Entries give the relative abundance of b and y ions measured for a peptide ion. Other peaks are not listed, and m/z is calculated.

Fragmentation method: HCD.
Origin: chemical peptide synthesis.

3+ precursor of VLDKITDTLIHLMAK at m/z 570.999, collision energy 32
#1 147.113/0.511 "y1"
#2 213.160/0.540 "b2"
#3 218.150/0.284 "y2"
#4 300.170/0.367 "y5^2"
#5 349.190/0.326 "y3"
#6 356.712/0.244 "y6^2"
#7 462.274/0.458 "y4"
#8 569.366/0.272 "b5"
#9 571.816/0.431 "y10^2"
#10 599.333/1.000 "y5"
#11 625.361/0.381 "b11^2"
#12 628.358/0.163 "y11^2"
#13 681.903/0.212 "b12^2"
#14 712.417/0.877 "y6"
#15 749.919/0.427 "y13^2"
#16 806.461/0.170 "y14^2"
#17 886.488/0.344 "b8"
#18 926.549/0.184 "y8"
#19 999.572/0.275 "b9"
#20 1041.576/0.243 "y9"
#21 1142.624/0.453 "y10"

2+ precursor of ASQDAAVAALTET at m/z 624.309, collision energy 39
#1 120.066/1.000 "y1"
#2 159.076/0.436 "b2"
#3 249.108/0.174 "y2"
#4 287.135/0.114 "b3"
#5 350.156/0.182 "y3"
#6 402.162/0.415 "b4"
#7 463.240/0.061 "y4"
#8 473.199/0.305 "b5"
#9 544.236/0.556 "b6"
#10 643.305/0.309 "b7"
#11 714.342/0.288 "b8"
#12 785.379/0.138 "b9"

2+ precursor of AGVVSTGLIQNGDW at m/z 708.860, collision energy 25
#1 129.066/0.005 "b2"
#2 205.097/1.000 "y1"
#3 228.134/0.268 "b3"
#4 320.124/0.117 "y2"
#5 327.203/0.113 "b4"
#6 377.146/0.032 "y3"
#7 414.235/0.043 "b5"
#8 491.188/0.072 "y4"
#9 515.282/0.021 "b6"
#10 572.304/0.022 "b7"
#11 619.247/0.149 "y5"
#12 685.388/0.093 "b8"
#13 732.331/0.086 "y6"
#14 798.472/0.063 "b9"
#15 845.415/0.009 "y7"
#16 902.437/0.014 "y8"
#17 926.531/0.045 "b10"
#18 1003.484/0.028 "y9"
#19 1040.573/0.018 "b11"
#20 1090.516/0.053 "y10"
#21 1097.595/0.015 "b12"
#22 1189.585/0.009 "y11"

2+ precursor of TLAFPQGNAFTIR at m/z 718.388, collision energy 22
#1 175.119/0.017 "y1"
#2 215.139/0.137 "b2"
#3 286.176/0.421 "b3"
#4 288.203/0.009 "y2"
#5 389.251/0.017 "y3"
#6 433.245/0.222 "b4"
#7 502.270/0.646 "y9^2"
#8 530.297/0.009 "b5"
#9 536.319/0.019 "y4"
#10 575.804/0.348 "y10^2"
#11 607.356/0.009 "y5"
#12 611.322/0.088 "y11^2"
#13 658.356/0.012 "b6"
#14 667.864/0.011 "y12^2"
#15 715.377/0.004 "b7"
#16 721.399/0.011 "y6"
#17 778.421/0.048 "y7"
#18 900.457/0.004 "b9"
#19 906.479/0.038 "y8"
#20 1003.532/1.000 "y9"
#21 1047.526/0.004 "b10"
#22 1148.573/0.004 "b11"
#23 1150.600/0.091 "y10"
#24 1221.637/0.091 "y11"
#25 1261.658/0.005 "b12"